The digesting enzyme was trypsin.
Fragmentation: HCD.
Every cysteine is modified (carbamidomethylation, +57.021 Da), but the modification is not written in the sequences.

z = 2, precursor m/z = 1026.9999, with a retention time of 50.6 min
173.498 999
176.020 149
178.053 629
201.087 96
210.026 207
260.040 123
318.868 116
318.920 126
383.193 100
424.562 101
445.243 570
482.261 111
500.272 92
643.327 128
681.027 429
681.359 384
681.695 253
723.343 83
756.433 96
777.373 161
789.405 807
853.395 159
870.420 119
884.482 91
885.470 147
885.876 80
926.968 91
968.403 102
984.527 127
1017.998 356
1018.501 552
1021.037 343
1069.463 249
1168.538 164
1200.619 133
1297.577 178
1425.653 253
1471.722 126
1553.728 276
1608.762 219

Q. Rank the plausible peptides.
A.
* EAISVKQEVTDMNYPSNK | 99%

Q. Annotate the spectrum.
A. 445.243 is y4, 853.395 is y7 +MNY, 968.403 is y8 +D, 1069.463 is y9 +T, 1168.538 is y10 +V, 1297.577 is y11 +E, 1425.653 is y12 +Q, 1553.728 is y13 +K, 777.373 is y13²⁺, 870.420 is y15²⁺ +SV, 926.968 is y16²⁺ +I, 201.087 is b2 +EA, 500.272 is b5 +ISV, 756.433 is b7 +KQ, 885.470 is b8 +E, 984.527 is b9 +V, 1200.619 is b11 +TD, 723.343 is b13²⁺ +MN, 1608.762 is b14 +Y, 383.193 is b4-H2O, 482.261 is b5-H2O, 1017.998 is prec-H2O²⁺, 1018.501 is prec-NH3²⁺

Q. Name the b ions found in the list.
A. b2, b5, b7, b8, b9, b11, b13 and b14.